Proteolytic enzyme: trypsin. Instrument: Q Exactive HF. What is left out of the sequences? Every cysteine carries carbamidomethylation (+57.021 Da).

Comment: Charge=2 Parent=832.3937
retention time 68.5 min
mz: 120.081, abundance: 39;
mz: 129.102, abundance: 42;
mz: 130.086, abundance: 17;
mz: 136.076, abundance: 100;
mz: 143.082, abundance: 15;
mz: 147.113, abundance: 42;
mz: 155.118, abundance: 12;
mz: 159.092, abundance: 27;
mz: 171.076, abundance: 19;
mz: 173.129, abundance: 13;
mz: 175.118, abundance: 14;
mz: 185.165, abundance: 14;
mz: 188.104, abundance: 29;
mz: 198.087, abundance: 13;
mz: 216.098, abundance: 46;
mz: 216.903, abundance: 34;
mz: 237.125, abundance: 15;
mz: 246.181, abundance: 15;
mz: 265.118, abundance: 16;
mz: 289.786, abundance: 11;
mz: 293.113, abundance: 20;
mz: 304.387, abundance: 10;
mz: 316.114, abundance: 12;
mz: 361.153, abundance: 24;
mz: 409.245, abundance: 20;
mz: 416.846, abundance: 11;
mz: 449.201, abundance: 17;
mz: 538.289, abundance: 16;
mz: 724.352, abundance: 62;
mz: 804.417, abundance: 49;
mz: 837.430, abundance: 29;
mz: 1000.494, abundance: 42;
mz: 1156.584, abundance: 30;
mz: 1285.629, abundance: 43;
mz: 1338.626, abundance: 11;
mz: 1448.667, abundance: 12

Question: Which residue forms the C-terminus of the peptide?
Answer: The residue is lysine (K).

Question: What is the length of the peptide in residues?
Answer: Number of residues: 13.

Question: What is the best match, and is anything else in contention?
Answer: NTYEK(fo)YLGEEYVK
Confidence: fairly confident
Next best: nothing close

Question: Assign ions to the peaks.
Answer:
| m/z | ion |
|---|---|
| 129.102 | y(1)-H2O |
| 130.086 | y(1)-NH3 |
| 136.076 | imm Y |
| 147.113 | y(1) |
| 188.104 | a(2) |
| 198.087 | b(2)-H2O |
| 216.098 | b(2) |
| 237.125 | TY-CO internal |
| 246.181 | y(2) |
| 265.118 | TY internal |
| 293.113 | YE internal |
| 316.114 | GEE internal |
| 361.153 | b(3)-H2O |
| 409.245 | y(3) |
| 449.201 | YEK(fo) internal |
| 538.289 | y(4) |
| 724.352 | y(6) |
| 837.430 | y(7) |
| 1000.494 | y(8) |
| 1156.584 | y(9) |
| 1285.629 | y(10) |
| 1448.667 | y(11) |

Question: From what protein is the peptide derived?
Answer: Serotransferrin (TF, P02787), residues 664 to 676.

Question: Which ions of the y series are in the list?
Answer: y1, y2, y3, y4, y6, y7, y8, y9, y10 and y11.

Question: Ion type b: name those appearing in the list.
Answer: b2.

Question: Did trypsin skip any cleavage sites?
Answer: None were missed.